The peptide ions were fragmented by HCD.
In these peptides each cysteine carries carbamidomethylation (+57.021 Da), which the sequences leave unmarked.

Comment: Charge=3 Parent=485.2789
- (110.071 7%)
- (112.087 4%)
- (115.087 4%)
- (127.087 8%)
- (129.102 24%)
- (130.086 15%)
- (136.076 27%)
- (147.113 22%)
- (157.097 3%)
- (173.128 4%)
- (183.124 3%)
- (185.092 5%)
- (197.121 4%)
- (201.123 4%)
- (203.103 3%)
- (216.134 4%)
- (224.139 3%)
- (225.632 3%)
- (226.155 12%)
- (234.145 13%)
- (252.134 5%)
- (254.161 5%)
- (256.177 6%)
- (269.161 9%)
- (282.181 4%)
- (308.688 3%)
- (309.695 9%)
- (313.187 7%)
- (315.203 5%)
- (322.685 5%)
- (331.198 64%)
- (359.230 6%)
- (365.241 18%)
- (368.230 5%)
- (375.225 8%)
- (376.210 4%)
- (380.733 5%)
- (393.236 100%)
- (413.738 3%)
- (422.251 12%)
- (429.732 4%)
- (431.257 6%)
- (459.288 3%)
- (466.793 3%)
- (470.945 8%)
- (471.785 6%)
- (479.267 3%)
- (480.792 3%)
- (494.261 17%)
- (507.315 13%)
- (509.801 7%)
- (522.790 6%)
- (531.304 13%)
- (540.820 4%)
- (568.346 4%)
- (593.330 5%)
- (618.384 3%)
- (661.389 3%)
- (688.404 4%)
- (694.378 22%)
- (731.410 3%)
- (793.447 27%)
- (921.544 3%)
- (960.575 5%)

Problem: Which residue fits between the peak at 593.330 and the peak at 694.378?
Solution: Peak-to-peak difference 101.048; matches threonine (T), residue mass 101.048.

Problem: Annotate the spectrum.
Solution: 147.113 (y1), 234.145 (y2), 331.198 (y3), 494.261 (y4), 593.330 (y5), 694.378 (y6), 793.447 (y7), 531.304 (y9++), 256.177 (b2), 393.236 (b3), 197.121 (b3++), 661.389 (b5), 380.733 (b6++), 431.257 (b7++), 960.575 (b8), 480.792 (b8++), 129.102 (y1-H2O), 130.086 (y1-NH3), 216.134 (y2-H2O), 313.187 (y3-H2O), 157.097 (y3-H2O++), 522.790 (y9-NH3++), 375.225 (b3-H2O), 376.210 (b3-NH3), 322.685 (b5-NH3++), 422.251 (b7-H2O++), 471.785 (b8-H2O++), 365.241 (a3), 173.128 (VT-CO internal), 185.092 (PS internal), 201.123 (VT internal), 269.161 (PK[Carbamyl] internal), 368.230 (PK[Carbamyl]V internal), 568.346 (PK[Carbamyl]VTV internal), 731.410 (PK[Carbamyl]VTVY internal), 110.071 (H immonium), 112.087 (R-NH3 immonium), 136.076 (Y immonium)

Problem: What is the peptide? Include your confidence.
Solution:
1) RVHPK[Carbamyl]VTVYPSK (almost certain)

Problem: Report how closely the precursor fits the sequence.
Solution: By calculation the m/z is 485.2807, which means an error of -3.6 ppm.

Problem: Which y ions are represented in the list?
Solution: y1, y2, y3, y4, y5, y6, y7 and y9.